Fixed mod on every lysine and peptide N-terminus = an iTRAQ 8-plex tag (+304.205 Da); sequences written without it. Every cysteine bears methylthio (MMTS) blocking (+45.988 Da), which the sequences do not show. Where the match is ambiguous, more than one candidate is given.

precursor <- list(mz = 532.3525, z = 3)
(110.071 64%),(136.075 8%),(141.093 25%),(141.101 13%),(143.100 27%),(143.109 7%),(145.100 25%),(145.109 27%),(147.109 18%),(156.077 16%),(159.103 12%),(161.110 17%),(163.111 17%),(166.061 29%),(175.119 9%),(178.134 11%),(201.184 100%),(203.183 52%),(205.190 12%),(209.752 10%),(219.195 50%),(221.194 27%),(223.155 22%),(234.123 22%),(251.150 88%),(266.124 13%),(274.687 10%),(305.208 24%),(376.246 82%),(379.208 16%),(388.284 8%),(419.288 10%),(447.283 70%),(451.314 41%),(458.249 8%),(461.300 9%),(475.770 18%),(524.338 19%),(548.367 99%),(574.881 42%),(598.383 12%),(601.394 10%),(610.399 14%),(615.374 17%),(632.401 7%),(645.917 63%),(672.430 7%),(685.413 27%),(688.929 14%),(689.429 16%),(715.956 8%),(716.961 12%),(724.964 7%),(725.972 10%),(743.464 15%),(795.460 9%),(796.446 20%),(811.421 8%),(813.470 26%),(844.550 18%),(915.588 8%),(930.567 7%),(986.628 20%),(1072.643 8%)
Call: AAPAKPK
Estimated probability: 0.80
Other possibilities: AAPKAPK - 0.15
Another sequence also explains some of the peaks.
Ions assigned under the best match: 274.69 y2(2+); 305.21 whole tag; 376.25 b1; 419.29 a2; 447.28 b2; 451.31 y1; 524.34 b5(2+); 548.37 y2; 574.88 y5(2+); 601.39 internal PAK; 610.40 y6(2+); 615.37 b4; 672.43 internal APAK

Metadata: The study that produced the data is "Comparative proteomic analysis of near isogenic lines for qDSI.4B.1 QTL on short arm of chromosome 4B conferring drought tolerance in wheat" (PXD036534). Organism: Triticum aestivum. Sample details: strain: near-isogenic line pair qDSI.4B.1-8; material: flag leaf; time: 7 days after anthesis; fraction: 8. Cleaved with trypsin. Analysis was carried out on Q Exactive HF.